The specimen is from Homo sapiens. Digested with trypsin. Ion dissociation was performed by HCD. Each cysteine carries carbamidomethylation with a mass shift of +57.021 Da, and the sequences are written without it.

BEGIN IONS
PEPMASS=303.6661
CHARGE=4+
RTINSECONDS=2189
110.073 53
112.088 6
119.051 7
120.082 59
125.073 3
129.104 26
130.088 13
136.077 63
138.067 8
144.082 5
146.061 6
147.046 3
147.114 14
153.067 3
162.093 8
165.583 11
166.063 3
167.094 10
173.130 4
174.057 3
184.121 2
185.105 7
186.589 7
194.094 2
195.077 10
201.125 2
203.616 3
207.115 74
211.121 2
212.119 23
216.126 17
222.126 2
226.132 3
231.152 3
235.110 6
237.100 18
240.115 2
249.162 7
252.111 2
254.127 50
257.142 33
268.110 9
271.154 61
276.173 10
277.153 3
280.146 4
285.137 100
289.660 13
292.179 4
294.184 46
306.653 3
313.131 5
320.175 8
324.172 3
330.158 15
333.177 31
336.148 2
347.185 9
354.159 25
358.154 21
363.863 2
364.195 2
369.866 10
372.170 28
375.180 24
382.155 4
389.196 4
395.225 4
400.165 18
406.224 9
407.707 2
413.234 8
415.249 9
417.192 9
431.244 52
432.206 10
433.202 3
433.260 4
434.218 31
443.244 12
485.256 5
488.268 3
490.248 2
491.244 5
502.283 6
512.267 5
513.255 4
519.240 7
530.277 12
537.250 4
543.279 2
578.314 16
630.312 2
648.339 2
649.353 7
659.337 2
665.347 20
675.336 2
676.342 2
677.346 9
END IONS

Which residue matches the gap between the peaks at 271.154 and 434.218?
The peaks are 163.064 apart, matching tyrosine (Y) with residue mass 163.063.

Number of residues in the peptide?
Residues: 9.

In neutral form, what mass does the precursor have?
Using (m/z − 1.00728) × 4, the mass is 1210.635 Da.

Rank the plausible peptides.
NRYLSFHFK
Conf.: 99%

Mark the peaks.
110.07 (imm H), 112.09 (imm R-NH3), 120.08 (imm F), 129.10 (y1-H2O), 130.09 (y1-NH3), 136.08 (imm Y), 147.11 (y1), 173.13 (int LS-CO), 201.13 (int LS), 207.12 (int SF-CO), 216.13 (y3(2+)), 235.11 (int SF), 254.13 (b2-NH3), 257.14 (int FH-CO), 271.15 (b2), 276.17 (y2-H2O), 285.14 (int FH), 289.66 (y4(2+)), 292.18 (int RY-CO), 294.18 (y2), 320.18 (int RY), 324.17 (y5-H2O(2+)), 333.18 (y5(2+)), 354.16 (int SFH-H2O), 372.17 (int SFH), 406.22 (a3), 413.23 (y3-H2O), 417.19 (b3-NH3), 431.24 (y3), 432.21 (int FHF), 433.26 (int RYL), 434.22 (b3), 485.26 (int LSFH), 519.24 (int SFHF), 530.28 (b4-NH3), 578.31 (y4), 665.35 (y5)

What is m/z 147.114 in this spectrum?
You are looking at y1 at m/z 147.114, which corresponds to the last residue (K), charge 1+.

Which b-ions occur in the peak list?
b2 and b3.

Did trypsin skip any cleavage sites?
The count is 1, after R2.